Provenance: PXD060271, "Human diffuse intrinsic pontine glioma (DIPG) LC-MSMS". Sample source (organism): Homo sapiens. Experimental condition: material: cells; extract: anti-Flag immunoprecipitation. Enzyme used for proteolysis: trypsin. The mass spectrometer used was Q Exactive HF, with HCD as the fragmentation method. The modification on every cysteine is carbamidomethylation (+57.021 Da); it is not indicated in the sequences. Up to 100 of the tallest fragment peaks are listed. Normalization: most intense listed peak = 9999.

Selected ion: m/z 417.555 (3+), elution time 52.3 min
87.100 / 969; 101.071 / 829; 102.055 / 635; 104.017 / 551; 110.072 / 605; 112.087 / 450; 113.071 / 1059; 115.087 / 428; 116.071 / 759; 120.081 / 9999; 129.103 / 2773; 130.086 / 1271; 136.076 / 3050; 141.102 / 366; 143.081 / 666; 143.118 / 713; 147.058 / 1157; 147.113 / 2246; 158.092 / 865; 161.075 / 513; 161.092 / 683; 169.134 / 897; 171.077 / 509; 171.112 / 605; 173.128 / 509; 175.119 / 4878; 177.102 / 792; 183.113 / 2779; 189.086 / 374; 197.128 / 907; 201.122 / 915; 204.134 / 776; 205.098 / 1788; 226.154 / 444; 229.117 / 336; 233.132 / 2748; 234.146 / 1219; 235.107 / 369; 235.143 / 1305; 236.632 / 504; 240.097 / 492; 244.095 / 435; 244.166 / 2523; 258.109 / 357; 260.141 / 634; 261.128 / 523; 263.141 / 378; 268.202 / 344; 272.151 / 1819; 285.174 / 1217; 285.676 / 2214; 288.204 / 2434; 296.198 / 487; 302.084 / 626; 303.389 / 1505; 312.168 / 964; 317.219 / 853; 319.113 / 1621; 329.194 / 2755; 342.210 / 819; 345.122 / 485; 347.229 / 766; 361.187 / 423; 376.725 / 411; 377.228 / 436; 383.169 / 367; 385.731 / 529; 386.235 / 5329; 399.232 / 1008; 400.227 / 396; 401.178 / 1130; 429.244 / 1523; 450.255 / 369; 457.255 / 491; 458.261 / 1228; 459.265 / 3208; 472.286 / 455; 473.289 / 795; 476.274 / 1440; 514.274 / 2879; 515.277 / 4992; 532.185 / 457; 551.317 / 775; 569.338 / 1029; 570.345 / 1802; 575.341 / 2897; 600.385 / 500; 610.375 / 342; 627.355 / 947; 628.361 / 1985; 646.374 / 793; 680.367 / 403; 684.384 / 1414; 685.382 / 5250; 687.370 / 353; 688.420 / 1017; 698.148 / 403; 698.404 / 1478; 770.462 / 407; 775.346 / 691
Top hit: KKANQLSSCSK
Conf.: fairly high
Formula: C50H91N17O18S | Matched intensity: 13% | Residues the ladder does not order: A3-Q5
Fragment annotation: 147.113 [y1], 234.146 [y2], 129.103 [b2(2+)], 570.345 [b5], 285.676 [b5(2+)], 342.210 [b6(2+)], 770.462 [b7], 385.731 [b7(2+)], 429.244 [b8(2+)], 130.086 [y1-NH3], 376.725 [b7-H2O(2+)], 101.071 [imm(Q)]